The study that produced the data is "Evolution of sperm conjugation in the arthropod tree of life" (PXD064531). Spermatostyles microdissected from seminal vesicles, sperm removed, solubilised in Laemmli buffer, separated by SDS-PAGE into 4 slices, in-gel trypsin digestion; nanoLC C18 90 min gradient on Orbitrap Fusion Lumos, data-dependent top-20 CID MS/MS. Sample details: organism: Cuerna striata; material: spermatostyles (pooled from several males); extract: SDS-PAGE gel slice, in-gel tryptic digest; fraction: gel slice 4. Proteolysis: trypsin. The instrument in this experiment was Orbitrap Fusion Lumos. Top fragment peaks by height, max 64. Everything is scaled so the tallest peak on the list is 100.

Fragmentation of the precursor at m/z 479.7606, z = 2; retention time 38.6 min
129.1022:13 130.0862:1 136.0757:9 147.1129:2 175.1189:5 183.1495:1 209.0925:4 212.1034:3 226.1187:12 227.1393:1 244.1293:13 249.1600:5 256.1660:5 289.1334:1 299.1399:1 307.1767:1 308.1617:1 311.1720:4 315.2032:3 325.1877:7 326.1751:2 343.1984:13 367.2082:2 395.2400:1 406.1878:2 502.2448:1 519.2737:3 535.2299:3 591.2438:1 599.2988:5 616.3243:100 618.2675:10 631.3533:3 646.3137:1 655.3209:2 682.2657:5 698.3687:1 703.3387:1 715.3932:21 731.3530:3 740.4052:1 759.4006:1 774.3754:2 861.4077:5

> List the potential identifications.
DKVPNVMR (0.95)

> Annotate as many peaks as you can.
y1 = 175.1189, internal PN = 212.1034, b2-H2O = 226.1187, b2 = 244.1293, y2-NH3 = 289.1334, internal VPN = 311.1720, a3 = 315.2032, b3-H2O = 325.1877, b3-NH3 = 326.1751, b3 = 343.1984, y4-NH3 = 502.2448, y4 = 519.2737, y5-NH3 = 599.2988, y5 = 616.3243, y6-NH3 = 698.3687, y6 = 715.3932

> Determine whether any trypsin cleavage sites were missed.
Uncut after K2; total 1.

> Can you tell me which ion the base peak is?
The peak at m/z 616.3243 is the ion y5, which here means the last 5 residues (PNVMR), charge 1+.

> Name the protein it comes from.
Uncharacterized protein (g.20930, A0A1B6FEJ3, Cuerna arida), residues 164 to 171; it is shared, with other genes numbering 1.